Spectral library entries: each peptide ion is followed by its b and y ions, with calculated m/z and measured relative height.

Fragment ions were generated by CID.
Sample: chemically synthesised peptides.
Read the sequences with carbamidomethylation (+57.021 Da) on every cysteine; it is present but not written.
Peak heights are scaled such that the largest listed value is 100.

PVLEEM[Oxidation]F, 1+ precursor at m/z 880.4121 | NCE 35
add_peak(310.213, 11) <b3>
add_peak(313.122, 11) <y2>
add_peak(439.255, 46) <b4>
add_peak(442.164, 17) <y3>
add_peak(568.298, 84) <b5>
add_peak(571.207, 9) <y4>
add_peak(684.291, 64) <y5>
add_peak(715.333, 100) <b6>
add_peak(783.359, 4) <y6>

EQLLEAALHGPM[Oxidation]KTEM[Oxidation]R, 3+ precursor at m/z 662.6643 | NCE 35
add_peak(258.108, 8) <b2>
add_peak(322.154, 8) <y2>
add_peak(371.193, 4) <b3>
add_peak(462.717, 3) <y7²⁺>
add_peak(484.277, 3) <b4>
add_peak(491.228, 14) <y8²⁺>
add_peak(552.245, 7) <y4>
add_peak(559.758, 14) <y9²⁺>
add_peak(580.309, 3) <b11²⁺>
add_peak(613.319, 7) <b5>
add_peak(616.300, 13) <y10²⁺>
add_peak(651.818, 33) <y11²⁺>
add_peak(653.827, 13) <b12²⁺>
add_peak(684.356, 1) <b6>
add_peak(687.337, 70) <y12²⁺>
add_peak(751.858, 100) <y13²⁺>
add_peak(755.393, 3) <b7>
add_peak(808.400, 63) <y14²⁺>
add_peak(832.919, 13) <b15²⁺>
add_peak(864.942, 59) <y15²⁺>
add_peak(868.477, 1) <b8>
add_peak(981.449, 3) <y8>
add_peak(1005.536, 3) <b9>

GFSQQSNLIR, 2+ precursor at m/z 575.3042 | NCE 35
add_peak(175.119, 20) <y1>
add_peak(205.097, 8) <b2>
add_peak(288.203, 57) <y2>
add_peak(292.129, 9) <b3>
add_peak(401.287, 18) <y3>
add_peak(420.188, 14) <b4>
add_peak(429.743, 20) <y7²⁺>
add_peak(473.259, 100) <y8²⁺>
add_peak(515.330, 23) <y4>
add_peak(546.793, 17) <y9²⁺>
add_peak(548.246, 31) <b5>
add_peak(602.362, 70) <y5>
add_peak(635.278, 9) <b6>
add_peak(730.421, 67) <y6>
add_peak(749.321, 5) <b7>
add_peak(858.479, 14) <y7>
add_peak(862.405, 23) <b8>
add_peak(945.511, 27) <y8>
add_peak(975.489, 50) <b9>